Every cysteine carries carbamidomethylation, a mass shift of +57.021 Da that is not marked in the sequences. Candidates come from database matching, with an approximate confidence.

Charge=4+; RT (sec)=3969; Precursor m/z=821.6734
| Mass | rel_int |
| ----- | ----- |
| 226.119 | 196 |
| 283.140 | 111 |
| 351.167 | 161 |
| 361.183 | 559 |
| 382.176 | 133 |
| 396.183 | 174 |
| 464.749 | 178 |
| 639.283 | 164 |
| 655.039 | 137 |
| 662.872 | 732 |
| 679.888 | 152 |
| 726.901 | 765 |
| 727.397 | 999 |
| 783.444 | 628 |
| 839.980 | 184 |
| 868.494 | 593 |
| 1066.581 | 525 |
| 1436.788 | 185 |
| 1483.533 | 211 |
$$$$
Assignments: int. PQ = 226.119; int. GPQ = 283.140; y3 = 361.183; y9++ = 464.749; b8-H2O = 639.283; y13++ = 662.872; y15++ = 726.901; y15++ M+1 = 727.397; y16++ = 783.444; y17++ = 839.980; y18++ = 868.494
Ranked matches:
* GPSGEAGTAGPP[Oxidation]GTP[Oxidation]GPQGLLGAP[Oxidation]GILGLPGSRGER (outside chance, 25%)
Precursor neutral mass: 3282.664 Da

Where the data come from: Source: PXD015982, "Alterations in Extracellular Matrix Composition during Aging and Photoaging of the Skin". The sample originates from Homo sapiens. Experimental condition: material: skin, hip; extract: insoluble ECM fraction (CNBr digest). Digestion: trypsin. Recorded with HCD fragmentation (instrument: LTQ Orbitrap Velos).